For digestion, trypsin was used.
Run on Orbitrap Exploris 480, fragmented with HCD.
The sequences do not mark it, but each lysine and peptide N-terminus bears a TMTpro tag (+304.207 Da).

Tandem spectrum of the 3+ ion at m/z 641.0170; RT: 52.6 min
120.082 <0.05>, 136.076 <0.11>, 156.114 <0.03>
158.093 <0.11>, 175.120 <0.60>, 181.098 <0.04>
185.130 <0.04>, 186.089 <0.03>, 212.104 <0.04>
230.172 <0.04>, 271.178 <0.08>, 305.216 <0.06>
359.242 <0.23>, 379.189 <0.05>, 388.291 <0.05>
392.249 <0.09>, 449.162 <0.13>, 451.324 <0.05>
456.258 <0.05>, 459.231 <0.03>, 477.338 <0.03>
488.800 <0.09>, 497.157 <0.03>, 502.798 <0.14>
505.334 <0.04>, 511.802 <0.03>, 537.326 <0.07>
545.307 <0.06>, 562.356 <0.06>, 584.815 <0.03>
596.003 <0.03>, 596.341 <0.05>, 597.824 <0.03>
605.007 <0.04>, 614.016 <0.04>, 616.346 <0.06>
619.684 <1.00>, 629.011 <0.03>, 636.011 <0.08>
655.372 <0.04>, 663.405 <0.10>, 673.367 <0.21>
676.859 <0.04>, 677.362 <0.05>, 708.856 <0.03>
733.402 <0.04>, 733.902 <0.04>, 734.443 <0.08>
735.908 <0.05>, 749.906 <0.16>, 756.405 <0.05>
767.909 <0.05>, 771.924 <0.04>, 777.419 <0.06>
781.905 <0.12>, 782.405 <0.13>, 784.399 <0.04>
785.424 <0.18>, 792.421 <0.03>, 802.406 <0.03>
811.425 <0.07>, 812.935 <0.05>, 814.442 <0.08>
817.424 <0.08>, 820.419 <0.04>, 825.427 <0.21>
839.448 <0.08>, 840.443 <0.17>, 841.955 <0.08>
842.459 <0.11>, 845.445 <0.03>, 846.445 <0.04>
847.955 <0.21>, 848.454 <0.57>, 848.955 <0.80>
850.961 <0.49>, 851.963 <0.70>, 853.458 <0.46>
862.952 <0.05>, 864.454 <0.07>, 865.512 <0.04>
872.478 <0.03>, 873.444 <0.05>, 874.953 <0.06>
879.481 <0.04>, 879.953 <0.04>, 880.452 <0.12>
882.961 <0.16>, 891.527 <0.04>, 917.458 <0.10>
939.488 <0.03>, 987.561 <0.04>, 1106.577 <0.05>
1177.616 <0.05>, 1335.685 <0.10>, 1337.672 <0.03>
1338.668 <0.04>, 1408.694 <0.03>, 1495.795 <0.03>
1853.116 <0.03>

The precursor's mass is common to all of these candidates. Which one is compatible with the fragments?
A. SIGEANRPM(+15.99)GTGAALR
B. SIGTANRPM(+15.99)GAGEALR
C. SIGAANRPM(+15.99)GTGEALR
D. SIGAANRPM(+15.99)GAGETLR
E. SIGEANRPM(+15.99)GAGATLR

B; SIGTANRPM(+15.99)GAGEALR.

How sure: firm, 99%
Fragment matches:
* 158.093 = y1-NH3
* 175.120 = y1
* 186.089 = GAG internal
* 271.178 = y2-NH3
* 305.216 = tag ion
* 359.242 = y3
* 392.249 = b1
* 459.231 = y9 2+
* 477.338 = a2
* 502.798 = b7 2+
* 505.334 = b2
* 545.307 = y5
* 562.356 = b3
* 616.346 = y6
* 619.684 = parent-CH4SO 3+
* 663.405 = b4
* 673.367 = y7
* 676.859 = y14-CH4SO 2+
* 677.362 = y14-CH4SO 2+ iso1
* 708.856 = y14 2+
* 734.443 = b5
* 756.405 = y8-CH4SO
* 781.905 = b13 2+
* 782.405 = b13 2+ iso1
* 817.424 = b14 2+
* 853.458 = y9-CH4SO
* 917.458 = y9
* 987.561 = b7-NH3